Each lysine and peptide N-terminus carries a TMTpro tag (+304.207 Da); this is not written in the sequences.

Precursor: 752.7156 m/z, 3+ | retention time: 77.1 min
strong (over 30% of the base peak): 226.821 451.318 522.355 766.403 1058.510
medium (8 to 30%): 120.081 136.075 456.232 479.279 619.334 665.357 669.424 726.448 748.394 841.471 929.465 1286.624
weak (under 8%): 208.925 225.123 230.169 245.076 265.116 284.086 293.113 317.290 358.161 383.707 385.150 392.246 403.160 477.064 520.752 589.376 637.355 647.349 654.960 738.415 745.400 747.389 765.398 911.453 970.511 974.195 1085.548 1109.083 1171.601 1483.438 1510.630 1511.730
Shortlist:
  SSWTYELDEN[+0.9840]GFAK (99%)
Modified residues: deamidation on N10; Chemical formula: C90[13C]14H152N18[15N]4O33; Calculated monoisotopic mass: 2255.1243 Da; Matched intensity: 65%; Bond coverage: 13 of 13; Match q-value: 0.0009; Neutral mass: 2255.125 Da
Ions assigned: 120.081 imm(F), 136.075 imm(Y), 245.076 int. DE, 265.116 int. TY, 293.113 int. YE, 358.161 int. ELD, 392.246 b1, 451.318 y1, 479.279 b2, 522.355 y2, 637.355 a3, 647.349 b3-18, 665.357 b3, 669.424 y3, 726.448 y4, 738.415 a4, 748.394 b4-18, 766.403 b4, 841.471 y5, 911.453 b5-18, 929.465 b5, 970.511 y6, 1058.510 b6, 1085.548 y7, 1171.601 b7, 1286.624 b8

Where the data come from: Digestion enzyme: trypsin. For these measurements the instrument was Orbitrap Fusion Lumos.